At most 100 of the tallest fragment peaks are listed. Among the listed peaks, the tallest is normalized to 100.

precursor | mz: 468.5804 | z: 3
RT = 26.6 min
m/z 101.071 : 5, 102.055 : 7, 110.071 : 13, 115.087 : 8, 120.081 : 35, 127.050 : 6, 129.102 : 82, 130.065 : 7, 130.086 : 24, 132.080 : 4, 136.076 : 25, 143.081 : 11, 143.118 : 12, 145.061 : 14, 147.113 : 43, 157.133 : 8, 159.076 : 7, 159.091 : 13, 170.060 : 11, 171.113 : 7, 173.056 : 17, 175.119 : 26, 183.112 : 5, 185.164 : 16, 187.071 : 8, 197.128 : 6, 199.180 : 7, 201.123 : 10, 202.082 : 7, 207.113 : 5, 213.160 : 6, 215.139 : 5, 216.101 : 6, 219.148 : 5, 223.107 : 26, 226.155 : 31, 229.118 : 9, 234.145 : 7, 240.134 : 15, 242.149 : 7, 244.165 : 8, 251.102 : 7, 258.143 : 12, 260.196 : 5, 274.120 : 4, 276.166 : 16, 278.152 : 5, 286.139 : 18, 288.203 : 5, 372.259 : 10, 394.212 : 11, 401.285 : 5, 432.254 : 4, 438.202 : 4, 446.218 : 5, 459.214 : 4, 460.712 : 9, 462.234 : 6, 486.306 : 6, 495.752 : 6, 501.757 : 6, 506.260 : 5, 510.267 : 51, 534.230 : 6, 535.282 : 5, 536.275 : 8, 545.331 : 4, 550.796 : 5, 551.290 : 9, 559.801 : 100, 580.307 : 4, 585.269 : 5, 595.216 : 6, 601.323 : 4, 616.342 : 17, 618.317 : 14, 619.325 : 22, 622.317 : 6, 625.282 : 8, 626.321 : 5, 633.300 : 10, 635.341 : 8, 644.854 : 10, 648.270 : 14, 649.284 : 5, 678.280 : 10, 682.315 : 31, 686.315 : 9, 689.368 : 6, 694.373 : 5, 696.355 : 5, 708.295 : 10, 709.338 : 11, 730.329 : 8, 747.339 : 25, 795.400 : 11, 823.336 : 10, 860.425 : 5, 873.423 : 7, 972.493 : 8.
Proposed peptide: DGLVFRDDNPKK [confident, 99%]
PTMs: none
Molecular formula: C61H98N18O20
Monoisotopic mass: 1402.7205 Da
Error: -0.8 ppm
Bond coverage: 7 of 11
Protein match: Chitin-binding type-2 domain-containing protein (100115255, A0A7M6UDL0)
Residues: 62-73
Organism: Nasonia vitripennis
Order taken from the database: F5-D8, P10-K11
Peak annotations: F immonium 120.081, y(1)-H2O 129.102, y(1)-NH3 130.086, a(2) 145.061, y(1) 147.113, b(2) 173.056, a(3) 258.143, b(3) 286.139, y(3) 372.259, y(4) 486.306, y(8)-NH3^2+ 501.757, y(8)^2+ 510.267, internal-FRDD 534.230, y(9)-H2O^2+ 550.796, y(9)-NH3^2+ 551.290, y(9)^2+ 559.801, y(10)^2+ 616.342, y(11)^2+ 644.854

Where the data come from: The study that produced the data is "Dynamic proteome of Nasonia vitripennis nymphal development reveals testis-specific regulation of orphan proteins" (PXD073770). Organism of origin: Nasonia vitripennis. Protein digestion was performed with trypsin. Acquisition was done on Q Exactive HF.